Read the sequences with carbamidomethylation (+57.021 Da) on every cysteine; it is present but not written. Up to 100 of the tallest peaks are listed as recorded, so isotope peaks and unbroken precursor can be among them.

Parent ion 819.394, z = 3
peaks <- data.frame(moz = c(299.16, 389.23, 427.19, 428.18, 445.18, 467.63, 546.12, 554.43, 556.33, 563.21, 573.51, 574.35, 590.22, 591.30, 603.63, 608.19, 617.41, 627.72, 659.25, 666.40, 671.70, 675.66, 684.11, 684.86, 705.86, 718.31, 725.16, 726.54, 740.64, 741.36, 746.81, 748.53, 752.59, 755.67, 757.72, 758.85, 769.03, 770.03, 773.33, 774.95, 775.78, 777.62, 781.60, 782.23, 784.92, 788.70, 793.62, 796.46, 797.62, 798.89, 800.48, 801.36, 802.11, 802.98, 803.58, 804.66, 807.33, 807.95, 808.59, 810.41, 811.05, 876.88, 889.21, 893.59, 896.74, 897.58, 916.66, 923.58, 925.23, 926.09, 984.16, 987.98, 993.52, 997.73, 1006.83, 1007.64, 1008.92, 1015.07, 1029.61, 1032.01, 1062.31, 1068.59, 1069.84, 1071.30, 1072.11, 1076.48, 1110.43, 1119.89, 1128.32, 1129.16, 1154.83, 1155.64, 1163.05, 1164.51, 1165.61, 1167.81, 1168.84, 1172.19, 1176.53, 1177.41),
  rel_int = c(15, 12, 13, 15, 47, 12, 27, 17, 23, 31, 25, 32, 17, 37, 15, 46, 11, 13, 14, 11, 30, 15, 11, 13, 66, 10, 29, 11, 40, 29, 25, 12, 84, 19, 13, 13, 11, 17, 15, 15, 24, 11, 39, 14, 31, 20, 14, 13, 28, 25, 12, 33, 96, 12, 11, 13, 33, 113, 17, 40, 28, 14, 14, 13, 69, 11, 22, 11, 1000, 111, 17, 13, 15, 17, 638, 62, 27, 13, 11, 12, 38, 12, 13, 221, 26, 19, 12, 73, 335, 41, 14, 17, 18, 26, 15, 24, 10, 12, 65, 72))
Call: unassigned

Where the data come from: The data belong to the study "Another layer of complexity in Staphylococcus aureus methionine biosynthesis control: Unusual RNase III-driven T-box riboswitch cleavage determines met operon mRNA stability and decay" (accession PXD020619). The sample derives from Staphylococcus aureus subsp. aureus str. Newman. Sample conditions: strain: Newman; material: cells; medium: chemically defined medium without methionine; treatment: methionine addition after methionine deprivation; dose: 10 mM methionine; time: 60 min after methionine addition; method: Orbitrap Elite, label-free. Proteins were proteolysed with trypsin. The experiment used CID for fragmentation. Fragment m/z values are accurate only to about 0.5.